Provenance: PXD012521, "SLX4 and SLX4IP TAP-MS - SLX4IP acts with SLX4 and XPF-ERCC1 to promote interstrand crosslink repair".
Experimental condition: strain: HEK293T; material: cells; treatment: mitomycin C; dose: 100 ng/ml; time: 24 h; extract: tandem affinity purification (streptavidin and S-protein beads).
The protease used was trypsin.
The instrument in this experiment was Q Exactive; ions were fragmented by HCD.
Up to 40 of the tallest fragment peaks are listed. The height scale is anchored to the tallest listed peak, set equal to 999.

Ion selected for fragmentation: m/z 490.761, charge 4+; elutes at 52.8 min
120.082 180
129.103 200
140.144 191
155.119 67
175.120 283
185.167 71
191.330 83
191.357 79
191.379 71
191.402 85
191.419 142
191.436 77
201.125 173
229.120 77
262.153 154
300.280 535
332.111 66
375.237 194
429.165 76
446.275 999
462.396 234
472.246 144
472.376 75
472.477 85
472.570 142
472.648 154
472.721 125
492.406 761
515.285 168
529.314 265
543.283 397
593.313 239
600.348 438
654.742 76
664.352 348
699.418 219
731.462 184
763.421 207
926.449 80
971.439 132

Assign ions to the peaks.
175.12 is y1 +R, 262.15 is y2 +S, 375.24 is y3 +L, 446.28 is y4 +A, 593.31 is y5 +M[+15.9949], 664.35 is y6 +A, 763.42 is y7 +V, 472.25 is b4, 543.28 is b5 +A, 971.44 is b9, 529.31 is y5-CH4SO, 600.35 is y6-CH4SO, 699.42 is y7-CH4SO, 515.29 is a5, 332.11 is internal SED, 429.17 is internal PSED

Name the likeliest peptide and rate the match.
KVDEAPSEDLLVAM[+15.9949]ALSR
Est. probability: 99%

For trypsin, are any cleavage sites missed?
It contains 1, located after K1.